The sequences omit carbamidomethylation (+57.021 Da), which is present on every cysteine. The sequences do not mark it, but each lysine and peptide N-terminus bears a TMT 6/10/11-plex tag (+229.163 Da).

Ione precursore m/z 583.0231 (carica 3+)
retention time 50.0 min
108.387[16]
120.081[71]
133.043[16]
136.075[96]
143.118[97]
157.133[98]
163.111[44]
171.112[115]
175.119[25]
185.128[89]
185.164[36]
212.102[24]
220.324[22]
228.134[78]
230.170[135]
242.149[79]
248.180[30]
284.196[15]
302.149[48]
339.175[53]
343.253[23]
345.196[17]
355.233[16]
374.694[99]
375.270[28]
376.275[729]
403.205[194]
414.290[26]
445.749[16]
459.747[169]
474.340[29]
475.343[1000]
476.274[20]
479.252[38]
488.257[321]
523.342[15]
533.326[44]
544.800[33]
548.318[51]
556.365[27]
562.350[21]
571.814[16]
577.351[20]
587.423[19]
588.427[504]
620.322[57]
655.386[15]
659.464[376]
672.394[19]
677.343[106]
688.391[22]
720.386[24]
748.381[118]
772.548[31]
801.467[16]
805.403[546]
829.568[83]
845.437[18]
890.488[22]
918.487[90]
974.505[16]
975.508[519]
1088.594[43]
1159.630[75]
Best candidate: DFQGAGLGLAIVK
Probability: 99%
Not ruled out: none found
Formula: C75[13C]8H137N17[15N]2O21; Calculated mass: 1746.0446 Da; Precursor error: +1.7 ppm; Intensity explained: 75%; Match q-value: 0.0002; Neutral mass: 1746.047 Da; Residues the ladder does not order: F2-Q3
Matched peaks:
376.28 y_1
475.34 y_2
588.43 y_3
659.46 y_4
772.55 y_5
829.57 y_6
345.20 b_1
620.32 b_3
677.34 b_4
748.38 b_5
805.40 b_6
918.49 b_7
975.51 b_8
1088.59 b_9
1159.63 b_10
720.39 a_5
890.49 a_7
577.35 prec-NH3^3
143.12 internal-GL-CO
157.13 internal-LA-CO
171.11 internal-GL
185.13 internal-LA
228.13 internal-GLG
242.15 internal-AGL
284.20 internal-LGL
355.23 internal-LGLA
120.08 F immonium
230.17 cleaved tag

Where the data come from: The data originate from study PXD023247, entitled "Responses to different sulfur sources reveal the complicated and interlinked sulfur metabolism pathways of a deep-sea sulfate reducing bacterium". This sample is of Oceanidesulfovibrio marinus origin. Recorded for this sample: run type: fraction series; strain: CS1; material: cells. The peptides come from proteins digested with trypsin. Peptides were fragmented with HCD and the spectra were recorded on Q Exactive Plus.